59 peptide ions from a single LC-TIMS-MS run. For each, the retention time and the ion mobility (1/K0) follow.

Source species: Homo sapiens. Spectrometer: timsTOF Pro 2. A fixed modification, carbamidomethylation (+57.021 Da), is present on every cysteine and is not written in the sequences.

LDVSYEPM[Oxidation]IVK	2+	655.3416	63.1	0.995
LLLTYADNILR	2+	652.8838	83.1	0.967
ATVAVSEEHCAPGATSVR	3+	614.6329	38.1	0.888
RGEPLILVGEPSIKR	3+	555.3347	57.3	0.918
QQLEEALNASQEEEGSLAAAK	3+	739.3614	64.7	1.044
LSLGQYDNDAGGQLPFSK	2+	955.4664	74.9	1.179
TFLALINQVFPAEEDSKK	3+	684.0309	91.9	0.960
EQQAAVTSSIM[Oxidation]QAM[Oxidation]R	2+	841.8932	43.4	1.074
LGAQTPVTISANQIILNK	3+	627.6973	76.2	0.945
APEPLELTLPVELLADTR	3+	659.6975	103.5	0.941
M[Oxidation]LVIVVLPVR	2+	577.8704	83.4	0.905
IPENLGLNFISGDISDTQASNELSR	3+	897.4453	91.0	1.112
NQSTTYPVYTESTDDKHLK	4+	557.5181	40.3	0.858
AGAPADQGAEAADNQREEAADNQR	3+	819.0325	29.8	0.954
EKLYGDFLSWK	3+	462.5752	72.6	0.778
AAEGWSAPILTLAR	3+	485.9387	83.6	0.831
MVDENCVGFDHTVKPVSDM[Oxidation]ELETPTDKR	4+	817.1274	58.1	1.076
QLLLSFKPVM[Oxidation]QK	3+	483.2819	62.2	0.834
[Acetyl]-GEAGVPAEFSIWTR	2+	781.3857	93.8	1.107
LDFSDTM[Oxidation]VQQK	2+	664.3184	49.7	0.998
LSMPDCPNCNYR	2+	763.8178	51.0	1.029
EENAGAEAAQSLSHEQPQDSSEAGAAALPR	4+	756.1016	58.4	1.039
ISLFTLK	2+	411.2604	71.5	0.779
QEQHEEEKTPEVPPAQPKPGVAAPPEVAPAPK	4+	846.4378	51.7	1.079
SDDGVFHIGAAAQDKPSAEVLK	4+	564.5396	61.2	0.931
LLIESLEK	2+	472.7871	61.9	0.859
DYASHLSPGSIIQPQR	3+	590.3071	61.0	0.924
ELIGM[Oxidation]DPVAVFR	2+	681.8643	77.2	0.978
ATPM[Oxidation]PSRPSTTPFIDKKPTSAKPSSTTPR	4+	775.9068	38.3	1.033
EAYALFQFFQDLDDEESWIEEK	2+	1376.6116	106.7	1.397
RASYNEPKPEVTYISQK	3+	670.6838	41.2	0.919
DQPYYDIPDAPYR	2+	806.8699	68.5	1.051
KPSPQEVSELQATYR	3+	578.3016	47.3	0.898
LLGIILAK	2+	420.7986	72.6	0.811
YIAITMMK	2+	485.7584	61.4	0.858
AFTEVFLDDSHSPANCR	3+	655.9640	62.8	0.925
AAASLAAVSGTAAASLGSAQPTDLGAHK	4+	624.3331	69.9	0.960
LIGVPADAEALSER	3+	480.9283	67.3	0.845
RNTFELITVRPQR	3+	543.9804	53.1	0.877
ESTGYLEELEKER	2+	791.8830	57.7	1.099
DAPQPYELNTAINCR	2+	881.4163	62.0	1.117
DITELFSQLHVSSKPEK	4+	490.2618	77.7	0.823
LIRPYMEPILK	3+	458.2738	63.8	0.838
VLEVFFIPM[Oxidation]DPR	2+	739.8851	88.5	1.016
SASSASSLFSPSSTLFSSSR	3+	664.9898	79.3	0.958
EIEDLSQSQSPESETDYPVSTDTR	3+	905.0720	60.9	0.990
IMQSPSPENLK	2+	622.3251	45.7	0.951
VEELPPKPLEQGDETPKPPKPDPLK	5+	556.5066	56.5	0.952
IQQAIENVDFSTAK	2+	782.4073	58.5	1.063
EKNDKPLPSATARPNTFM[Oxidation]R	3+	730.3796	34.4	0.999
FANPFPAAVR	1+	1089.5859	64.2	1.401
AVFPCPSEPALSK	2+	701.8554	61.0	0.999
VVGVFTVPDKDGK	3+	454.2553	52.9	0.826
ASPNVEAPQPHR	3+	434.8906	29.5	0.744
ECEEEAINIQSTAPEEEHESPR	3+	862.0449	51.7	0.997
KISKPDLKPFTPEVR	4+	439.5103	49.4	0.845
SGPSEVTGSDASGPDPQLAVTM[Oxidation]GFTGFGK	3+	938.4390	80.2	1.076
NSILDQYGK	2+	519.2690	49.7	0.887
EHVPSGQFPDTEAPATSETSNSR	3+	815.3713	48.0	0.945